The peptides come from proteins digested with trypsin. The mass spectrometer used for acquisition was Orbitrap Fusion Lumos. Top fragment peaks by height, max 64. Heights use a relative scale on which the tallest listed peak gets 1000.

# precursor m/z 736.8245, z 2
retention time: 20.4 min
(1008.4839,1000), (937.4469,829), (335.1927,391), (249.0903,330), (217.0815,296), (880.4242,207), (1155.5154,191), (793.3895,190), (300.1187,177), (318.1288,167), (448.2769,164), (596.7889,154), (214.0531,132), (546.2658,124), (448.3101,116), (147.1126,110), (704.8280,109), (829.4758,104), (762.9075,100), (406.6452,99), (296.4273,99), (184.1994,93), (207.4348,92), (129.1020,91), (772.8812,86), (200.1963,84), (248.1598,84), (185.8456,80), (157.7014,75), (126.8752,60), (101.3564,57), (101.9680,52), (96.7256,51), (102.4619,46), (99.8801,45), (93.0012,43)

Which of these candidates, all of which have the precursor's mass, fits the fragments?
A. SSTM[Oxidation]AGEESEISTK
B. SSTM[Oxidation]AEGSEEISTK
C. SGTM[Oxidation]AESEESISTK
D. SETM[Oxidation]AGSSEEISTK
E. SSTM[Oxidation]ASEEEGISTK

The answer is SETM[Oxidation]AGSSEEISTK, option D.

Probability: 99%
Fragment assignments:
129.1020 y1-H2O
147.1126 y1
217.0815 b2
248.1598 y2
249.0903 int(TM[Oxidation])
300.1187 b3-H2O
318.1288 b3
335.1927 y3
448.2769 y4
704.8280 parent-CH4SO++
793.3895 y7
880.4242 y8
937.4469 y9
1008.4839 y10
1155.5154 y11